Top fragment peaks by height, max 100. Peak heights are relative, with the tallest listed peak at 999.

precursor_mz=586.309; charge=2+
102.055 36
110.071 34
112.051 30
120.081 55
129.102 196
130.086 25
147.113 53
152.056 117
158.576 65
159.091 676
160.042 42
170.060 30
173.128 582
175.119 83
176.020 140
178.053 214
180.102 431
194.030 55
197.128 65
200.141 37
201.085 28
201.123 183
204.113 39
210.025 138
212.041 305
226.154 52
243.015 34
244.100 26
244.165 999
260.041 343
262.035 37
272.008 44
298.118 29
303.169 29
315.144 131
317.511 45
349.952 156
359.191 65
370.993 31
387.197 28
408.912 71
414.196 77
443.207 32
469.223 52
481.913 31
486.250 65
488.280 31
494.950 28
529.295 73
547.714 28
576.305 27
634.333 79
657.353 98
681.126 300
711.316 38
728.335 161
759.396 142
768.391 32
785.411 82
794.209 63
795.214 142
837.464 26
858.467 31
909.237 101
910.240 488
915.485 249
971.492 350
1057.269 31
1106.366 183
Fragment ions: 147.113: y(1), 244.165: y(2), 359.191: y(3), 529.295: y(5), 657.353: y(6), 785.411: y(7), 971.492: y(8), 486.250: y(8) 2+, 201.123: b(2), 387.197: b(3), 129.102: y(1)-H2O, 130.086: y(1)-NH3, 226.154: y(2)-H2O, 768.391: y(7)-NH3, 173.128: a(2), 414.196: int QGID, 159.091: Imm-W
Candidates:
  SLWQQGIDPK | firm
Formula: C53H82N14O16
Share of listed intensity explained: 41%
Backbone bonds with an ion: 7 of 9
Organism: Escherichia coli
Neutral mass: 1170.603 Da
Order not shown by the fragments: S1-L2, G6-I7

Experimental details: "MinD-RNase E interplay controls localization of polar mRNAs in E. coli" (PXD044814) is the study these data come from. Sample species: Escherichia coli. Minicells purified and lysed; anti-GFP pull-down of MS2-GFP-bound mRNA-protein complexes; on-bead trypsin digestion, C18 stage tips; nano-UPLC (Easy-nLC1000) 240-min gradient on Q Exactive Plus, HCD; MaxQuant/Perseus analysis. Experimental condition: strain: chi1488 (minicell-producing); material: minicells (cell poles); extract: anti-GFP pull-down of MS2-GFP-bound RNA, on-bead tryptic digest. Protease for the digest: trypsin. Instrument of acquisition: Q Exactive Plus. Fragment m/z values are singly charged equivalents where a charge could be assigned, and as recorded otherwise.